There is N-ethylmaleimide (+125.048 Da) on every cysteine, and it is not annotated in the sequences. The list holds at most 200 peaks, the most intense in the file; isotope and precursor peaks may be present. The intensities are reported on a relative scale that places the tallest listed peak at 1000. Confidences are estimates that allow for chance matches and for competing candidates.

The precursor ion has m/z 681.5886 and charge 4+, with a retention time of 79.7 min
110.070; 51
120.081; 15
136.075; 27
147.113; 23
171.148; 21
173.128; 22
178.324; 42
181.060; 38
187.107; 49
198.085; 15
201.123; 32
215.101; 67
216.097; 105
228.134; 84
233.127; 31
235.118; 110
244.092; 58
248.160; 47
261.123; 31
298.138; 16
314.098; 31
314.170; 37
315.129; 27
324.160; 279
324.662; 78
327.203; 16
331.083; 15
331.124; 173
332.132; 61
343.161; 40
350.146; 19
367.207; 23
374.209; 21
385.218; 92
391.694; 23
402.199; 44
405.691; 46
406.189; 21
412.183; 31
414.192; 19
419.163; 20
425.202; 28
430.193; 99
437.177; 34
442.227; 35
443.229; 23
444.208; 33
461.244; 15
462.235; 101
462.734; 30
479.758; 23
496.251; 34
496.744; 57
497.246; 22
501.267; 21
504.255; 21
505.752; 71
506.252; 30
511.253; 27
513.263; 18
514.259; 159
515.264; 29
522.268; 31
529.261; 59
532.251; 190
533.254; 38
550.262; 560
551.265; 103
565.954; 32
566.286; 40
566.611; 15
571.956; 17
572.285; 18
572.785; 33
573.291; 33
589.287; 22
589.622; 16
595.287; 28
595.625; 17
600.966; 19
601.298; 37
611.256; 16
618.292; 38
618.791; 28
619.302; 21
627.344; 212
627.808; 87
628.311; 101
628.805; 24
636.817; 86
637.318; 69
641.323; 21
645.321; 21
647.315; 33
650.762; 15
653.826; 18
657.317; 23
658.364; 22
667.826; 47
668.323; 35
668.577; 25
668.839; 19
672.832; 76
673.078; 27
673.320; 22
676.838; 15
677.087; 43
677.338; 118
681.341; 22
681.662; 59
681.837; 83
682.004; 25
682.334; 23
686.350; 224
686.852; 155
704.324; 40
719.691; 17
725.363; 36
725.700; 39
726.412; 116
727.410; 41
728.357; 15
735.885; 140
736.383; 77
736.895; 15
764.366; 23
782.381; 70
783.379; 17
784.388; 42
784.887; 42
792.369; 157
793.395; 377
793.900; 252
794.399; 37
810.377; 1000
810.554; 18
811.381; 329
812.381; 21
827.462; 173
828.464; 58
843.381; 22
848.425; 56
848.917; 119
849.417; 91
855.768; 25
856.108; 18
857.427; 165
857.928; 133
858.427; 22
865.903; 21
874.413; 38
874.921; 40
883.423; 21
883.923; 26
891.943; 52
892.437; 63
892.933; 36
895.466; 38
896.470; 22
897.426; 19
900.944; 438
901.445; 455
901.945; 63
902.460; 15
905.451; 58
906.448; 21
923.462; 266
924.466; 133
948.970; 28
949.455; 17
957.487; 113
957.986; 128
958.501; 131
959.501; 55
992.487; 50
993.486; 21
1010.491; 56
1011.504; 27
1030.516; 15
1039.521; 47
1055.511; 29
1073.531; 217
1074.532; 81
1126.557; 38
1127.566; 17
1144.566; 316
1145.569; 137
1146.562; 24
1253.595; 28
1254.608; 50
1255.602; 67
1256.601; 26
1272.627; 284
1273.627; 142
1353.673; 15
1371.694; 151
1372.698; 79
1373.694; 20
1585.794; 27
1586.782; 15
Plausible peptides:
* HPDSLPYLSQDVVQADMTVIEHTK	65%
* HPDSLPYLSQDVVQADMTVLEHTK	35%
I/L variants: identical fragment masses.
Interpreted peaks for the leading candidate: y(1) +K = 147.113 | y(2) +T = 248.160 | y(3) +H = 385.218 | y(4) +E = 514.259 | y(5) +I = 627.344 | y(6) +V = 726.412 | y(7) +T = 827.462 | y(8) +M = 958.501 | y(8)^2 = 479.758 | y(9) +D = 1073.531 | y(10) +A = 1144.566 | y(10)^2 = 572.785 | y(11) +Q = 1272.627 | y(11)^2 = 636.817 | y(12) +V = 1371.694 | y(12)^2 = 686.350 | y(13)^2 +V = 735.885 | y(14) +D = 1585.794 | y(14)^2 = 793.395 | y(14)^3 = 529.261 | y(15)^2 +Q = 857.427 | y(15)^3 = 571.956 | y(16)^2 +S = 900.944 | y(16)^3 = 600.966 | y(17)^2 +L = 957.487 | y(19)^3 +PY = 725.363 | b(2) +HP = 235.118 | b(3) +D = 350.146 | b(4) +S = 437.177 | b(5) +L = 550.262 | b(6) +P = 647.315 | b(6)^2 = 324.160 | b(7) +Y = 810.377 | b(7)^2 = 405.691 | b(8) +L = 923.462 | b(8)^2 = 462.235 | b(9) +S = 1010.491 | b(9)^2 = 505.752 | b(16)^2 = 883.423 | y(3)-18 = 367.207 | y(4)-18 = 496.251 | y(9)-18 = 1055.511 | y(10)-18 = 1126.557 | y(11)-18 = 1254.608 | y(11)-17 = 1255.602 | y(11)-18^2 = 627.808 | y(12)-18 = 1353.673 | y(14)-18^2 = 784.388 | y(15)-18^2 = 848.425 | y(15)-17^2 = 848.917 | y(16)-18^2 = 891.943 | y(16)-17^2 = 892.437 | y(17)-17^2 = 948.970 | b(3)-18 = 332.132 | b(4)-18 = 419.163 | b(5)-18 = 532.251 | b(7)-18 = 792.369 | b(8)-18 = 905.451 | b(9)-18 = 992.487 | b(9)-18^2 = 496.744 | b(11)-18^2 = 618.292 | b(12)-18^2 = 667.826 | b(16)-18^2 = 874.413 | a(5) = 522.268 | a(7) = 782.381 | a(8) = 895.466 | precursor-18^4 = 677.087 | precursor-17^4 = 677.338 | internal SL-28 = 173.128 | internal DV-28 = 187.107 | internal SQ-18 = 198.085 | internal SL = 201.123 | internal DV = 215.101 | internal SQ = 216.097 | internal VQ = 228.134 | internal PY-28 = 233.127 | internal QD = 244.092 | internal PY = 261.123 | internal DVV = 314.170 | internal QAD = 315.129 | internal VVQ = 327.203 | internal SQD = 331.124 | internal QDV = 343.161 | internal LPY = 374.209 | internal SQDV = 430.193 | internal QDVV = 442.227 | internal LSQD = 444.208 | internal PDSLPY = 673.320 | internal PYLSQD = 704.324 | imm. H = 110.070 | imm. Y = 136.075 | b(6)^2 iso1 = 324.662 | b(7)^2 iso1 = 406.189 | b(8)^2 iso1 = 462.734 | b(9)-18^2 iso1 = 497.246 | b(9)^2 iso1 = 506.252 | y(4) iso1 = 515.264 | b(5)-18 iso1 = 533.254 | b(5) iso1 = 551.265 | y(15)^3 iso1 = 572.285 | y(10)^2 iso1 = 573.291 | y(16)^3 iso1 = 601.298 | b(11)-18^2 iso1 = 618.791 | y(11)-18^2 iso1 = 628.311 | y(11)^2 iso1 = 637.318 | b(12)-18^2 iso1 = 668.323 | y(12)^2 iso1 = 686.852 | y(19)^3 iso1 = 725.700 | y(6) iso1 = 727.410 | y(13)^2 iso1 = 736.383 | a(7) iso1 = 783.379 | y(14)-18^2 iso1 = 784.887 | y(14)^2 iso1 = 793.900 | y(14)^2 iso2 = 794.399 | b(7) iso1 = 811.381 | b(7) iso2 = 812.381 | y(7) iso1 = 828.464 | y(15)-17^2 iso1 = 849.417 | y(15)^2 iso1 = 857.928 | y(15)^2 iso2 = 858.427 | b(16)-18^2 iso1 = 874.921 | b(16)^2 iso1 = 883.923 | y(16)-17^2 iso1 = 892.933 | a(8) iso1 = 896.470 | y(16)^2 iso1 = 901.445 | y(16)^2 iso2 = 901.945 | b(8)-18 iso1 = 906.448 | b(8) iso1 = 924.466 | y(17)^2 iso1 = 957.986 | y(8) iso1 = 959.501 | b(9)-18 iso1 = 993.486 | y(9) iso1 = 1074.532 | y(10)-18 iso1 = 1127.566 | y(10) iso1 = 1145.569 | y(11)-17 iso1 = 1256.601 | y(11) iso1 = 1273.627 | y(12) iso1 = 1372.698 | y(12) iso2 = 1373.694

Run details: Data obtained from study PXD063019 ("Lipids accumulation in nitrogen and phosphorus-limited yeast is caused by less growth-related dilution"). Species in the dataset: Yarrowia lipolytica and Rhodotorula toruloides. Conditions of this sample: strain: IFO0880; material: cells; method: label-free data-dependent acquisition, Orbitrap Fusion Lumos. Protease used: trypsin. Fragmentation | HCD.